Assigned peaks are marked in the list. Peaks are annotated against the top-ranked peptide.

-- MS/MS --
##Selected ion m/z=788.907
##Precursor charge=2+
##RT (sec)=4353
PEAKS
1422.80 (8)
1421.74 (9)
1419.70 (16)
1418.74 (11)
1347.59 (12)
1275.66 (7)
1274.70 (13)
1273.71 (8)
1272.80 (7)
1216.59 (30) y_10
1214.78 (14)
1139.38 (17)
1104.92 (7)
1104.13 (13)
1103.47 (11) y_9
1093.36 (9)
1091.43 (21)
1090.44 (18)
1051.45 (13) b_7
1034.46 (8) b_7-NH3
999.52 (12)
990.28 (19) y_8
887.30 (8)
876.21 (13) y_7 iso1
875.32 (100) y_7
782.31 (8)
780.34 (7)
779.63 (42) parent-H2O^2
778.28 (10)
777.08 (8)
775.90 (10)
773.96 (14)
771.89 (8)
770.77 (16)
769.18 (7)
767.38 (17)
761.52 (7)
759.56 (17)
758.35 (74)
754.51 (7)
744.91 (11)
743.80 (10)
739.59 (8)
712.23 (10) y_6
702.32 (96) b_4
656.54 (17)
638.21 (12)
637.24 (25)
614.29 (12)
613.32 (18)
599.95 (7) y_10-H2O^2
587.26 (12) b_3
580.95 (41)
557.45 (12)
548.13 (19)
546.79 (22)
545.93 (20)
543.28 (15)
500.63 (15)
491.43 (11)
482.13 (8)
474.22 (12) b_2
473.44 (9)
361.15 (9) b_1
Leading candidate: [+229.1629]-MLLDYSVYMGR
ID confidence: near certain, 99%
Chemical formula: C68[13C]4H114N15[15N]O19S2 | Monoisotopic mass: 1575.7992 Da | Matched intensity: 35% | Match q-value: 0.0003 | From protein: Testis-expressed protein 2 (Tex2, Q6ZPJ0) | Species: Mus musculus | Residues whose order the peaks leave open: S6-V7, Y8-R11

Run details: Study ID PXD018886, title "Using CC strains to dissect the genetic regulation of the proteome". Sample organism: Mus musculus. Experimental condition: material: liver; strain: Collaborative Cross inbred strains (mixed); mixed: 10 Collaborative Cross mice of both sexes plus pooled reference channel. Digestion protease: trypsin. Setup: Orbitrap Fusion Lumos, CID. Fragment m/z values are accurate only to about 0.5.